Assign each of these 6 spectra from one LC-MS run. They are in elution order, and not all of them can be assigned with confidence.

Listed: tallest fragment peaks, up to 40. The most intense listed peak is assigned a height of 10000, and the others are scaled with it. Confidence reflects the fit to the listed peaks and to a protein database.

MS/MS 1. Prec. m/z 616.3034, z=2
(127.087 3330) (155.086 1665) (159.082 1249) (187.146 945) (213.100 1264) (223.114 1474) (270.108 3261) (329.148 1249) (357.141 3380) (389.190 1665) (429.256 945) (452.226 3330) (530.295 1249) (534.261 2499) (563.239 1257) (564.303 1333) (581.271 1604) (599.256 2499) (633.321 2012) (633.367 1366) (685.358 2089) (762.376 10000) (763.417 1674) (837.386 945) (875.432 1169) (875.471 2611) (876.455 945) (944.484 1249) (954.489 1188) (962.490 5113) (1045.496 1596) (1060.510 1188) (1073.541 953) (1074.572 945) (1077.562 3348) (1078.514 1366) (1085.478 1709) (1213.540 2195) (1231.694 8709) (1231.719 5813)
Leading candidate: GPDSIEVQQMK
Reliability: 98%
Modified residues: none; Calculated monoisotopic mass: 1230.5914 Da; Precursor error: +0.7 ppm; Cleavages seen: 6 of 10; From protein: FERM domain-containing protein (T265_01853, A0A074ZYC4); Organism: Opisthorchis viverrini; Order taken from the database: G1-D3, Q8-M10
Assigned peaks: a2 at 127.087 | b3 at 270.108 | b4 at 357.141 | y3-NH3 at 389.190 | y4 at 534.261 | b6 at 599.256 | y5 at 633.321 | y6 at 762.376 | y7 at 875.471 | y8-H2O at 944.484 | y8 at 962.490 | y9-NH3 at 1060.510 | b10 at 1085.478

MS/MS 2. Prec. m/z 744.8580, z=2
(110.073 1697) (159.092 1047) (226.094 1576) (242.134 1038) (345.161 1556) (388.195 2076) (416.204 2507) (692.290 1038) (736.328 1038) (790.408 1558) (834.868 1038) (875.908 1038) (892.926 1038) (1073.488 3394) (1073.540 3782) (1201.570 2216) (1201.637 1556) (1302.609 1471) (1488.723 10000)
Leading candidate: WTGAPDASAENTLR
Reliability: 90%
Modified residues: none; Calculated monoisotopic mass: 1487.7005 Da; Precursor error: +0.7 ppm; Cleavages seen: 5 of 13; From protein: Uncharacterized protein (T265_15243, A0A074Z5H1); Organism: Opisthorchis viverrini; Order taken from the database: P5-A7, S8-R14
Assigned peaks: Imm-W at 159.092 | b3 at 345.161 | y7 at 790.408 | y10 at 1073.540 | y12 at 1201.570 | y13 at 1302.609

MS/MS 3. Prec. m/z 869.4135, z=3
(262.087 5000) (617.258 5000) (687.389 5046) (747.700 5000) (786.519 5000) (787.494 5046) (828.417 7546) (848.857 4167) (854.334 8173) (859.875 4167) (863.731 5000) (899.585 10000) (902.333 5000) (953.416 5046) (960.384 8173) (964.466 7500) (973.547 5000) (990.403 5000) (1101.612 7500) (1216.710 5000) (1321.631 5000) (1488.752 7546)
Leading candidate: C[+57.0215]NVHGGSDYKDSANSDIVVITAGAR
Reliability: 60%
Other candidates: something unlisted, probability 40%
Assigned peaks: b11++ at 617.258 | b16++ at 854.334 | p-NH3+++ at 863.731 | y9 at 899.585 | y11 at 1101.612 | y15 at 1488.752

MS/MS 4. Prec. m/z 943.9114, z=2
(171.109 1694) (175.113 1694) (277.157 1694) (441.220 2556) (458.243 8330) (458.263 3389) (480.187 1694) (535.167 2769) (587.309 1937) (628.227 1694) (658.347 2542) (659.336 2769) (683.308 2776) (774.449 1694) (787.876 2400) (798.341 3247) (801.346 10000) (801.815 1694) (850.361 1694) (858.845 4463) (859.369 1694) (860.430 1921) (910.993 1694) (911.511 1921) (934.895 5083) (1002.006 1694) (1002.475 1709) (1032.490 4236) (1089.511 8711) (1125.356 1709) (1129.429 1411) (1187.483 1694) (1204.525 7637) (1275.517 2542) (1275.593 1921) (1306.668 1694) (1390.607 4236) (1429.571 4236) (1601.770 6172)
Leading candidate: GLDPNDADGGDTTAEPWR
Reliability: 90%
Modified residues: none; Calculated monoisotopic mass: 1885.8078 Da; Precursor error: +0.2 ppm; Cleavages seen: 9 of 17; Order taken from the database: G1-L2, P4-N5, D6-A7, G10-D11, A14-E15, P16-R18
Assigned peaks: y3-NH3 at 441.220 | y3 at 458.243 | y5 at 658.347 | b7 at 683.308 | b8 at 798.341 | y15++ at 801.346 | y16-NH3++ at 850.361 | y16++ at 858.845 | y7 at 860.430 | p-H2O++ at 934.895 | y9 at 1032.490 | y10 at 1089.511 | y11-NH3 at 1187.483 | y11 at 1204.525 | y13 at 1390.607 | b15 at 1429.571

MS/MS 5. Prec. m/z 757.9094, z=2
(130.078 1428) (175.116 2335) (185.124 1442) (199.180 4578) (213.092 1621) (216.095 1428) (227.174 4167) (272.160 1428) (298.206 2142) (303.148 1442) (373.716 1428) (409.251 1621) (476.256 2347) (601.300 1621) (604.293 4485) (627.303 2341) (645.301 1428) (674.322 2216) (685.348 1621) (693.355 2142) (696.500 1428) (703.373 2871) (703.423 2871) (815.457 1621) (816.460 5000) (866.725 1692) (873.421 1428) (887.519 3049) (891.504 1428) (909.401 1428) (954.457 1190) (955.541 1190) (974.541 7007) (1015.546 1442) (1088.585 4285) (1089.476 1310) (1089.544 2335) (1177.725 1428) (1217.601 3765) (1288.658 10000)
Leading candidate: ILAENSALVNSVER
Reliability: 99%
Modified residues: none; Calculated monoisotopic mass: 1513.8100 Da; Precursor error: -3.8 ppm; Cleavages seen: 8 of 13; Order taken from the database: S6-A7, N10-E13
Assigned peaks: y1 at 175.116 | a2 at 199.180 | b2 at 227.174 | int SAL at 272.160 | b4-H2O at 409.251 | y5 at 604.293 | y6 at 703.373 | y7 at 816.460 | y9 at 974.541 | y10 at 1088.585 | y11 at 1217.601 | y12 at 1288.658

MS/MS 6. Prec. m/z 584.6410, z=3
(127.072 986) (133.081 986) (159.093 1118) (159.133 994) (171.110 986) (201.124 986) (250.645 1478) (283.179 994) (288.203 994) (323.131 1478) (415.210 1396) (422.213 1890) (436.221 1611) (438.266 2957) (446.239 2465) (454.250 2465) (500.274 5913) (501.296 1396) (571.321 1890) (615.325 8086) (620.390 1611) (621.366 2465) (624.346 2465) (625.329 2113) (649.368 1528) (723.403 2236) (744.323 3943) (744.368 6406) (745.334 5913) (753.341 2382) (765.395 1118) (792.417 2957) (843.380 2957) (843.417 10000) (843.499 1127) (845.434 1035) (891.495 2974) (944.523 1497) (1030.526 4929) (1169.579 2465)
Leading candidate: DGPAIAVVSVVEDPDLR
Reliability: 90%
Modified residues: none; Calculated monoisotopic mass: 1750.9101 Da; Precursor error: -5.1 ppm; Cleavages seen: 4 of 16; From protein: Trematode PH-like domain-containing protein (T265_08367, A0A074Z9A9); Organism: Opisthorchis viverrini; Order taken from the database: D1-V8, S9-V10, V11-D13, P14-D15, L16-R17
Assigned peaks: y4++ at 250.645 | y2 at 288.203 | b4-H2O at 323.131 | y7++ at 422.213 | b5-H2O at 436.221 | b8 at 723.403 | b9-H2O at 792.417 | y7 at 843.417 | b10-H2O at 891.495

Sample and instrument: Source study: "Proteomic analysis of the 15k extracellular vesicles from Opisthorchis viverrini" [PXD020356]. Biological source: Opisthorchis viverrini. Recorded for this sample: material: extracellular vesicles pelleting at 15,000 g (microvesicles); extract: EV cargo (luminal) proteins. The proteins underwent trypsin digestion. These spectra were measured on TripleTOF 6600.